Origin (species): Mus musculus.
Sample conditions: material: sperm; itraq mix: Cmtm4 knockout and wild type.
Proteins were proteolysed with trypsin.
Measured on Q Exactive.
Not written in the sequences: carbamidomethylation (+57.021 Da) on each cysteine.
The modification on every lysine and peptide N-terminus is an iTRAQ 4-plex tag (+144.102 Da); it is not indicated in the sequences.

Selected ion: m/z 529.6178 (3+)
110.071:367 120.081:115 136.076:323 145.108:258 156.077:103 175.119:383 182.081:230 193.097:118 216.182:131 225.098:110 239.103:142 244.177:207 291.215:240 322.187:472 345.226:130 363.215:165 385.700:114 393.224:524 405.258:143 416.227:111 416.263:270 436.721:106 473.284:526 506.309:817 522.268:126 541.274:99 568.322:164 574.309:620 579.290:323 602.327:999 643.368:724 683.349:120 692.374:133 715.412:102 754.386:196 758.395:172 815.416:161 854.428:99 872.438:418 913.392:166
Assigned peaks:
imm H	110.07
imm F	120.08
intact tag	145.11
y1	175.12
a1	216.18
b1	244.18
y2	322.19
b2	345.23
y3	393.22
b3	416.26
y8(2+)	436.72
b4	473.28
y4	506.31
b10(2+)	541.27
b5	602.33
y5	643.37
b6	715.41
y6	758.40
y7	815.42
y8	872.44
Call: VTAGELGGN[+0.9840]HLAFR
Match probability: 99%
PTMs: deamidation on N9; Chemical formula: C67[13C]3H111N20[15N]O21; Mass error: -1.2 ppm; Bond coverage: 13 of 13; Neutral mass: 1585.832 Da; Residues the ladder does not order: none